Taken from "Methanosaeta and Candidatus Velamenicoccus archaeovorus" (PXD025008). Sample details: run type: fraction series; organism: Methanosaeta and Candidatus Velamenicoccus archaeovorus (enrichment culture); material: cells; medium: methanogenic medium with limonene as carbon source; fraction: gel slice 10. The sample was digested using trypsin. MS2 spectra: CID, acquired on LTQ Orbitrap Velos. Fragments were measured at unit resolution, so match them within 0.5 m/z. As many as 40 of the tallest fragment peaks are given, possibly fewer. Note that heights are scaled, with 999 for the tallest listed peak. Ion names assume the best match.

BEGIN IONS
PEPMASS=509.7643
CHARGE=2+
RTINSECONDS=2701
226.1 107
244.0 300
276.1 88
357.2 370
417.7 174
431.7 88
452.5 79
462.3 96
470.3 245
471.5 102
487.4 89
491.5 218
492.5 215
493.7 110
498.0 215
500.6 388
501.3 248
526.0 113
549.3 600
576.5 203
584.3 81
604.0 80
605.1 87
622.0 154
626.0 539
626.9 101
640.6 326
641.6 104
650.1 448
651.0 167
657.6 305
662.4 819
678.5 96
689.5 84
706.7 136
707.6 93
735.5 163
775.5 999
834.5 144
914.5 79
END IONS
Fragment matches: 276.1 is y2 +EK, 462.3 is y3 +W, 549.3 is y4 +S, 662.4 is y5 +L, 775.5 is y6 +L, 244.0 is b2 +NE, 357.2 is b3 +L, 470.3 is b4 +L, 226.1 is b2-H2O, 500.6 is prec-H2O²⁺, 471.5 is b4 M+1
Peptide call: NELLSWEK (0.99)
PTMs: none; Precursor mass error: +0.9 ppm; Bonds covered: 5 of 7; Precursor neutral mass: 1017.514 Da; Order not fixed by the main ion series: N1-E2, E7-K8